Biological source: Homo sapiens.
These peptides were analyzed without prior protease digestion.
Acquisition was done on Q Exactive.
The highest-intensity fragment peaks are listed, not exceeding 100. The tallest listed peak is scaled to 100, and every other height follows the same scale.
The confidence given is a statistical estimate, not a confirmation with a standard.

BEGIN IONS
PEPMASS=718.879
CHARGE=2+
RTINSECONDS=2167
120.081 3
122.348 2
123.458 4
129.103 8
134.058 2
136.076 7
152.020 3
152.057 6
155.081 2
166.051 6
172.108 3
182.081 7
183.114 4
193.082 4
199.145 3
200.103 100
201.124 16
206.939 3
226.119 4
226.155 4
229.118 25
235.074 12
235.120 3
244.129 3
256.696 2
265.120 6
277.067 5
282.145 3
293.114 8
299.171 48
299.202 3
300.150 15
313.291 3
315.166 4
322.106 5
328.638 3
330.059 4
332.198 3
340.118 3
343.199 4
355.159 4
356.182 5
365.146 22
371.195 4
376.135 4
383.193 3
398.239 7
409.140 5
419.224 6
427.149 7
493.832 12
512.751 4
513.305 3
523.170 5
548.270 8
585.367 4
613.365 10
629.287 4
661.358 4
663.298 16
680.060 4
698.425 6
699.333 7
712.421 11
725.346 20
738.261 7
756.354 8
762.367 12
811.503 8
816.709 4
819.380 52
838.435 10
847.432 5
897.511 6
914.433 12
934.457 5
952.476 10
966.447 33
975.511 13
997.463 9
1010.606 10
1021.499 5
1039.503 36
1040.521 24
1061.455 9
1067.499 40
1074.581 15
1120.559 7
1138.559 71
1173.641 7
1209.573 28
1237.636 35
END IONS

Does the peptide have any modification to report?
Yes, as follows: oxidation on M12.

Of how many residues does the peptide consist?
14 residues in total.

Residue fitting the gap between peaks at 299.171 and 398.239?
Delta = 99.068; match: valine (V) (residue mass 99.068).

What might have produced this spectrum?
- AQVVSNLKGISM(ox)SS 99%

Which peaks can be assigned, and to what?
b2+ 200.10, y11+ 1138.56, b3+ 299.17, y10+ 1039.50, y12+ 1237.64, y7+ 725.35, y11-CH4SO+ 1074.58, y10-CH4SO+ 975.51, y8+ 838.44, y9+ 952.48, b10+ 1010.61, b4+ 398.24, y11-H2O+ 1120.56, y4+ 427.15, y12-CH4SO+ 1173.64, b9+ 897.51, y3-H2O+ 322.11, y10-H2O+ 1021.50, y4-H2O+ 409.14, y9-H2O+ 934.46, y2+ 193.08, internal SNL 315.17, y3+ 340.12, b3-NH3+ 282.15, a2+ 172.11

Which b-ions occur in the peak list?
b2, b3, b4, b9 and b10.

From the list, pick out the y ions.
y2, y3, y4, y7, y8, y9, y10, y11 and y12.

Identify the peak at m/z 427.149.
The peak at m/z 427.149 is the ion y4+, which here means the last 4 residues (SMSS), charge 1+.